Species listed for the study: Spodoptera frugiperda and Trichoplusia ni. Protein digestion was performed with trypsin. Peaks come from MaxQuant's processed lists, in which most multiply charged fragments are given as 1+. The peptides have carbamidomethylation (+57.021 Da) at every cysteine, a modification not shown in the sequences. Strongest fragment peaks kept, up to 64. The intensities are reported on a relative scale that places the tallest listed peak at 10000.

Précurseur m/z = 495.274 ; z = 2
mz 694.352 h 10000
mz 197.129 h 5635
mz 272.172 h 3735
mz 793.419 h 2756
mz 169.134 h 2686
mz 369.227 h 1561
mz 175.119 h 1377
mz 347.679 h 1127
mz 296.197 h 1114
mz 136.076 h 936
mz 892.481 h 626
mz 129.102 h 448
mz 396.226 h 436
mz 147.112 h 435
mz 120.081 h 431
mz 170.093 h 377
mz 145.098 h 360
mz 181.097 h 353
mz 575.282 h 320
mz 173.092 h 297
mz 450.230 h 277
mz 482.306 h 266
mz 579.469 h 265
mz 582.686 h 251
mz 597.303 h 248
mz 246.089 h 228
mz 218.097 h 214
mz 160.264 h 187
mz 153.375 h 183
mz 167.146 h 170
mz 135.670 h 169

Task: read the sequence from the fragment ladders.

The precursor appears at m/z 495.274 with charge 2+; its neutral mass is 988.533 Da.

In the y series, reading runs from the C-terminus and begins at water plus a proton (19.018):
y1 175.119: +156.101 = R
y(n) 450.230: +275.111 = a gap, perhaps F + Q, or K + M(+15.99), or M(+15.99) + Q
y(n) 597.303: +147.073 = F
y(n) 694.352: +97.049 = P
y(n) 793.419: +99.067 = V
y(n) 892.481: +99.062 = V
Beyond the last y ion, up to the whole peptide (MH+): 97.06 = P

Series: b; read from: N-terminus; start: a proton (1.007):
b2 197.129: +196.122 = a gap, perhaps P + V
b3 296.197: +99.068 = V

Combined: PVVPF[275.111]R. These steps give only the mass of each gap.

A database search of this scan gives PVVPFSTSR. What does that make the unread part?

275.111 = STS (calculated 275.112)
The whole peptide comes to 988.534 Da, against 988.533 measured.

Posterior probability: 0.99
Labelled peaks: 175.119 is y1; 450.230 is y4; 597.303 is y5; 694.352 is y6; 347.679 is y6(2+); 793.419 is y7; 892.481 is y8; 197.129 is b2; 296.197 is b3; 169.134 is a2; 120.081 is immonium F